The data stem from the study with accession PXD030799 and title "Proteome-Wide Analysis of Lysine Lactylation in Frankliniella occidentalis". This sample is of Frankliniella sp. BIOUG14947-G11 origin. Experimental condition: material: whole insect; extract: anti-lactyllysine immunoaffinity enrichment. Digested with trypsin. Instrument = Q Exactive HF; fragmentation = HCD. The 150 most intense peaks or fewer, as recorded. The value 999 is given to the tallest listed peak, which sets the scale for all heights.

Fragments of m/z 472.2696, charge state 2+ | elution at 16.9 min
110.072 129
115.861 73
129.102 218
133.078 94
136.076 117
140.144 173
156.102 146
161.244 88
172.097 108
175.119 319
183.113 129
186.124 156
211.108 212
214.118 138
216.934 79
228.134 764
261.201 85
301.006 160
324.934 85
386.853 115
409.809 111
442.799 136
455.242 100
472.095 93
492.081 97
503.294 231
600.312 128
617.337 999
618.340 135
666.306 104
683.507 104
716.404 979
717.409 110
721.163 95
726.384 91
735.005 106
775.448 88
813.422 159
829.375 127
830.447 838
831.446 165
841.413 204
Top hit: INVNQK[Lactyl]R
Assignment confidence: good
Modifications: lactylation on K6 | Chemical formula: C39H70N14O13 | Calculated mass: 942.5247 Da | Precursor error: -0.0 ppm | Matched intensity: 62% | Bond coverage: 5 of 6 | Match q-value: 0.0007 | Measured neutral mass: 942.525 Da | Residues the ladder does not order: Q5-K6
Assignments: 175.12 [y1], 186.12 [NV-CO internal], 211.11 [b2-NH3], 214.12 [NV internal], 228.13 [b2], 503.29 [y3], 600.31 [y4-NH3], 617.34 [y4], 618.34 [y4 isotope], 716.40 [y5], 717.41 [y5 isotope], 813.42 [y6-NH3], 830.45 [y6], 831.45 [y6 isotope]